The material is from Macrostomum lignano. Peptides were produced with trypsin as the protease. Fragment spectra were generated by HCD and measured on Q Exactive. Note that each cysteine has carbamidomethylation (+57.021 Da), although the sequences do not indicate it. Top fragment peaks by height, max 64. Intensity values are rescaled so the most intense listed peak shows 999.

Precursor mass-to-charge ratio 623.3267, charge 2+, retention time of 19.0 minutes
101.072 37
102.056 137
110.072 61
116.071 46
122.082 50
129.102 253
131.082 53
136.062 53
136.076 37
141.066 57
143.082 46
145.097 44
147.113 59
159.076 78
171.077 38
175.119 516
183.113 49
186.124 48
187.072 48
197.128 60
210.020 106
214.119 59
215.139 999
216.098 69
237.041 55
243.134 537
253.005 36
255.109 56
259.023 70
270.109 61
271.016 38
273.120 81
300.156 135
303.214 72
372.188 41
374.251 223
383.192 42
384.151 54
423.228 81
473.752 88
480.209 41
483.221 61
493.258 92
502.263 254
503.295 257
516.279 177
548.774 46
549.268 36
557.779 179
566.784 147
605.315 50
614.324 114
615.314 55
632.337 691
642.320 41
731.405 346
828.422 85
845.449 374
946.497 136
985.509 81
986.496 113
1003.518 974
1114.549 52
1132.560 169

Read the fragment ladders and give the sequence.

The precursor has m/z 623.3267 and charge 2+, which gives a neutral mass of 1244.639 Da.

y series | from C-terminus | start H2O + H+ (19.018):
y1 175.119: +156.101 = R
y2 303.214: +128.095 = K
y3 374.251: +71.037 = A
y4 503.295: +129.044 = E
y5 632.337: +129.042 = E
y6 731.405: +99.068 = V
y7 845.449: +114.044 = N
y8 946.497: +101.048 = T
y9 1003.518: +57.021 = G
y10 1132.560: +129.042 = E
Gap from the last y ion to MH+: 113.09 = L/I

b series read N-terminus first; origin at a proton (1.007):
b2 243.134: +242.127 = possibly E + L/I, or K + N
b3 300.156: +57.022 = G

The peptide matched here is LEGTNVEEAKR; its mass is calculated as 1244.636 Da. The mass differences alone cannot distinguish L from I.

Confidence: 99%
Labelled peaks: 175.12 is y1+; 303.21 is y2+; 374.25 is y3+; 503.30 is y4+; 632.34 is y5+; 731.41 is y6+; 845.45 is y7+; 423.23 is y7++; 946.50 is y8+; 473.75 is y8++; 1003.52 is y9+; 502.26 is y9++; 1132.56 is y10+; 566.78 is y10++; 243.13 is b2+; 300.16 is b3+; 615.31 is y5-NH3+; 828.42 is y7-NH3+; 985.51 is y9-H2O+; 986.50 is y9-NH3+; 493.26 is y9-H2O++; 1114.55 is y10-H2O+; 557.78 is y10-H2O++; 383.19 is b4-H2O+; 215.14 is a2+; 131.08 is int GT-CO; 141.07 is int GT-H2O; 159.08 is int GT; 186.12 is int NV-CO; 187.07 is int EG; 214.12 is int NV; 216.10 is int TN; 255.11 is int GTN-H2O; 273.12 is int GTN; 372.19 is int GTNV; 102.06 is imm. E